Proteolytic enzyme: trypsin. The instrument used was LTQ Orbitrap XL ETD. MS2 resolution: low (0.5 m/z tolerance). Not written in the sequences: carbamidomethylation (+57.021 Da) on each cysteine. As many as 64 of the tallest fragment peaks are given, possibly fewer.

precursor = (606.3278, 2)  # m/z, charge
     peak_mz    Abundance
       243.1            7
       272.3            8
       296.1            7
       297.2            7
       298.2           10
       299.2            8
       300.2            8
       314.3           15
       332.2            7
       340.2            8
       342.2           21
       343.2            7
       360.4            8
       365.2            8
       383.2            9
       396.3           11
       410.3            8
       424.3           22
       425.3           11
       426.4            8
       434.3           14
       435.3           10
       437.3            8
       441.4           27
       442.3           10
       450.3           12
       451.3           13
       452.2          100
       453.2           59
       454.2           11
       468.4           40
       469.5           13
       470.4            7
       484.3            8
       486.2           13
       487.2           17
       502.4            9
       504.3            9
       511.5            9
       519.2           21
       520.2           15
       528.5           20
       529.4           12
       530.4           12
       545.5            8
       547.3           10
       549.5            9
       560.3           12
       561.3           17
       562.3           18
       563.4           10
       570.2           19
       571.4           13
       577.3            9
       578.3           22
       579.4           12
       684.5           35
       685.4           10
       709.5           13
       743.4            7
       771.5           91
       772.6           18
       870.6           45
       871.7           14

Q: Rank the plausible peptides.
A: GANVVSPNIGQR
Est. probability: 0.99

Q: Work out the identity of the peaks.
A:
771.5,y(7)+
870.6,y(8)+
684.5,y(6)+
441.4,b(5)+
424.3,b(5)-NH3+
342.2,b(4)+
528.5,b(6)+
772.6,y(7)+ M+1
314.3,a(4)+
871.7,y(8)+ M+1
685.4,y(6)+ M+1
442.3,b(5)+ M+1
360.4,y(3)+
243.1,b(3)+

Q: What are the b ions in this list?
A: b3, b4, b5 and b6.

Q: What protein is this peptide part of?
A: Quinone oxidoreductase (TCDM_00376, V5BXF0), residues 76 to 87.